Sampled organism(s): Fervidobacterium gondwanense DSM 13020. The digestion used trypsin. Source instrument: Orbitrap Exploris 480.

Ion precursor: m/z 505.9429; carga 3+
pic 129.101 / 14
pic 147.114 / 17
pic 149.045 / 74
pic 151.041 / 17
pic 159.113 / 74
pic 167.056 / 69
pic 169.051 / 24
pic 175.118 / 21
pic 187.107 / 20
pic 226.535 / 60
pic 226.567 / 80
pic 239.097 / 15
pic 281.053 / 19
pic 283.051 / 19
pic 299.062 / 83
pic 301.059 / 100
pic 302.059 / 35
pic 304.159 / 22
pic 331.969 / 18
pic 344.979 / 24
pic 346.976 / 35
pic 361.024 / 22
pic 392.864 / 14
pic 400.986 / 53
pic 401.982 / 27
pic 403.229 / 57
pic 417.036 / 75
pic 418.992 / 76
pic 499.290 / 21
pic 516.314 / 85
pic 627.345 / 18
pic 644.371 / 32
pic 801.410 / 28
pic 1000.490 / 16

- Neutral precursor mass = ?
  Taking the proton mass 1.00728 off the m/z and then multiplying by 3 gives 1514.807 Da.

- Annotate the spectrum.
  y1 175.118 | y2 304.159 | y3 403.229 | b5 499.290 | y4 516.314 | y5-NH3 627.345 | y5 644.371 | b8 801.410 | b10 1000.490

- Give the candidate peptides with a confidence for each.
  {"KGELATSNAQLVER": "99%"}